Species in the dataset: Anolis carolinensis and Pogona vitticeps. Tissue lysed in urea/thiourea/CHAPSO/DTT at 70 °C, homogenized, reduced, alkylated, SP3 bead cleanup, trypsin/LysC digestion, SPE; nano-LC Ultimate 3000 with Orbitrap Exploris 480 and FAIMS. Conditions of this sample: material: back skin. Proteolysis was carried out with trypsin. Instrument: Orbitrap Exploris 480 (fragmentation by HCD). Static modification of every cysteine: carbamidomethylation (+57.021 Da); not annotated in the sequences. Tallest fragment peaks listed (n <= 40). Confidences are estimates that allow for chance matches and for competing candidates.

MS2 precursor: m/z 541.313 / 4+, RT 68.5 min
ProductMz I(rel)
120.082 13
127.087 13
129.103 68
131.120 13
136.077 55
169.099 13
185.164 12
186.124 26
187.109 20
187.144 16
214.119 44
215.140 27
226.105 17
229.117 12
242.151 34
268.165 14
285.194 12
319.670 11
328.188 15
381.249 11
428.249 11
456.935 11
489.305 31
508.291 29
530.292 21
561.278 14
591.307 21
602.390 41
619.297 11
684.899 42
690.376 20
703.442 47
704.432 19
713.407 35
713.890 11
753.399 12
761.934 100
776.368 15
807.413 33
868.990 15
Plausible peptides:
1) VNVLDVPGPPKDLKVSDITR	strong, 90%
PTMs: none
Chemical formula: C96H164N26O30
Calculated monoisotopic mass: 2161.2107 Da
Bond coverage: 7 of 19
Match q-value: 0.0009
Protein: Titin (TTN, A0ABM5EUM0)
Residues: 17981-18000
Fragment matches: 761.934 -> y14²⁺, 214.119 -> b2, 684.899 -> y12²⁺, 713.407 -> y13²⁺, 508.291 -> y14³⁺, 186.124 -> a2, 591.307 -> y5, 690.376 -> y6, 868.990 -> y16²⁺, 328.188 -> internal-VLD, 285.194 -> a3, 456.935 -> y12³⁺